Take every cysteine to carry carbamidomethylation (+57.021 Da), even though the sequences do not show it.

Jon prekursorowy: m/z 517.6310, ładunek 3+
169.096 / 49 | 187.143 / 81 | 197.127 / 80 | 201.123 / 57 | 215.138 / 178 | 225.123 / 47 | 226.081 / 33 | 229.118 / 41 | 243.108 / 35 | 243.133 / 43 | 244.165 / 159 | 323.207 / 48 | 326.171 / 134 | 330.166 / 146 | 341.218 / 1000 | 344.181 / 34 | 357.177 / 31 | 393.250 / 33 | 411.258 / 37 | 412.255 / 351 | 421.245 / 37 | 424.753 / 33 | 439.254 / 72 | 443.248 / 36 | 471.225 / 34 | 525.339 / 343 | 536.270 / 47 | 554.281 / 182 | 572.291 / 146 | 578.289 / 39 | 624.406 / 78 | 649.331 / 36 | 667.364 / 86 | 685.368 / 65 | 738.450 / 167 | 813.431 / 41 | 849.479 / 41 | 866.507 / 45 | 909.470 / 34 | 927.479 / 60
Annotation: [(169.096, "int(AP)"), (201.123, "int(LD-CO)"), (215.138, "a2+"), (225.123, "b2-H2O+"), (229.118, "int(LD)"), (243.108, "int(QN)"), (243.133, "b2+"), (244.165, "y2+"), (323.207, "y3-H2O+"), (326.171, "b3-H2O+"), (330.166, "int(TLD)"), (341.218, "y3+"), (344.181, "b3+"), (357.177, "int(DIQ)"), (412.255, "y4+"), (439.254, "b4-H2O+"), (443.248, "int(LTLD)"), (525.339, "y5+"), (554.281, "b5-H2O+"), (572.291, "b5+"), (624.406, "y6+"), (667.364, "b6-H2O+"), (685.368, "b6+"), (738.450, "y7+"), (813.431, "b7+"), (849.479, "y8-NH3+"), (866.507, "y8+"), (909.470, "b8-H2O+"), (927.479, "b8+")]
First choice: ELTLDIQNVIAPPK
Match confidence: 0.99
Theoretical neutral mass: 1549.8716 Da | Backbone bonds with an ion: 10 of 13 | Neutral mass: 1549.871 Da

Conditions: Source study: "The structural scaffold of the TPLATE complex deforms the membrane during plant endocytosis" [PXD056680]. Species of origin: Arabidopsis thaliana. Digested with trypsin.